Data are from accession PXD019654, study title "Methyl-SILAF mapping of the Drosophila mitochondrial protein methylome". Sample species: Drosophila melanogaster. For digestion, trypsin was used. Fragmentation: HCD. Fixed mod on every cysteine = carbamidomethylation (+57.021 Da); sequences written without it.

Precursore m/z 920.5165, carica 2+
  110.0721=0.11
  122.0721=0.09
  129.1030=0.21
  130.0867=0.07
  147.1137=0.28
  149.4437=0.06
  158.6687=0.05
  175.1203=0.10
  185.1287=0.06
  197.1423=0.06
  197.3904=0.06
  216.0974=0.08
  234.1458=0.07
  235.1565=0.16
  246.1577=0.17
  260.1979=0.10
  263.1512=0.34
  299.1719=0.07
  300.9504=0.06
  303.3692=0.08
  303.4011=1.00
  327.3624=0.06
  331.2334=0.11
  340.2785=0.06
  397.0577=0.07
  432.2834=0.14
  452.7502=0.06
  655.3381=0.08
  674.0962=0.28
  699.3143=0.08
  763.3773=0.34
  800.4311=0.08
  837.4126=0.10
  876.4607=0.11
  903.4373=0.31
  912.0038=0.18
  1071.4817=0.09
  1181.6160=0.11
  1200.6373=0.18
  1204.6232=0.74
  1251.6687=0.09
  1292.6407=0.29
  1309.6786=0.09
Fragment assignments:
- y(1)+, 147.1137
- y(2)+, 260.1979
- y(3)+, 331.2334
- y(4)+, 432.2834
- b(3)+, 299.1719
- b(10)+, 1181.6160
- b(11)+, 1309.6786
- b(11)++, 655.3381
- y(1)-H2O+, 129.1030
- y(1)-NH3+, 130.0867
- b(11)-NH3+, 1292.6407
- precursor-NH3++, 912.0038
Peptide candidates:
1. QAVENCRPLLQVTAIK 0.90
Error: +8.0 ppm
Intensity explained: 25%
Bond coverage: 7 of 15
Source protein: Small ribosomal subunit protein uS7m (mRpS7, Q9VKX4)
Organism: Drosophila melanogaster
Order not shown by the fragments: Q1-V3, E4-L10